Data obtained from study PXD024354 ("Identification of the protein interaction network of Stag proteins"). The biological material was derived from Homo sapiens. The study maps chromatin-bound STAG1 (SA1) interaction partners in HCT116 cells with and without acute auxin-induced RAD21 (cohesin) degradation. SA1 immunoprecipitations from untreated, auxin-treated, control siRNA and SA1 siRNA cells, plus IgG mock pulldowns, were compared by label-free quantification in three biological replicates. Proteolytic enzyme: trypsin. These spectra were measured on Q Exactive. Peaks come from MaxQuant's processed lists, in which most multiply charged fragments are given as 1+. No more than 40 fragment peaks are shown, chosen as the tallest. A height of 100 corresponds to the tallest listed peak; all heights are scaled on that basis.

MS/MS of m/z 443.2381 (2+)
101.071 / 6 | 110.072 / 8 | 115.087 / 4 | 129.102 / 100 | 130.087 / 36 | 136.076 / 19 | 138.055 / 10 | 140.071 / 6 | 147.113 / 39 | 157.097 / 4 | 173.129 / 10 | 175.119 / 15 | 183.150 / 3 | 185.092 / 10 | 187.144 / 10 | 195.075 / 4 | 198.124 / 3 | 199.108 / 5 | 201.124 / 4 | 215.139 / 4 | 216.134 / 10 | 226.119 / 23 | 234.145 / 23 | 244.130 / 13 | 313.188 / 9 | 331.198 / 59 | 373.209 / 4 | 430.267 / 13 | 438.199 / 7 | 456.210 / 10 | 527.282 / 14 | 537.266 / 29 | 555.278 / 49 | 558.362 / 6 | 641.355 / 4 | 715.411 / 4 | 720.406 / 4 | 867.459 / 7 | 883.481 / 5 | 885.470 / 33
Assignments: 147.113 is y1; 234.145 is y2; 331.198 is y3; 430.267 is y4; 558.362 is y5; 456.210 is b4; 555.278 is b5; 129.102 is y1-H2O; 130.087 is y1-NH3; 216.134 is y2-H2O; 313.188 is y3-H2O; 195.075 is b2-H2O; 438.199 is b4-H2O; 537.266 is b5-H2O; 185.092 is a2; 527.282 is a5; 885.470 is precursor; 244.130 is internal DK; 101.071 is imm. Q
Proposed peptides:
1. [Gln->pyro-Glu]-QTDKVPSK	firm
Molecular formula: C38H64N10O14 | Monoisotopic mass: 884.4603 Da | Matched intensity: 75% | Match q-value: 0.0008 | Protein's organism: Homo sapiens | Precursor neutral mass: 884.462 Da | Order not shown by the fragments: Q1-D3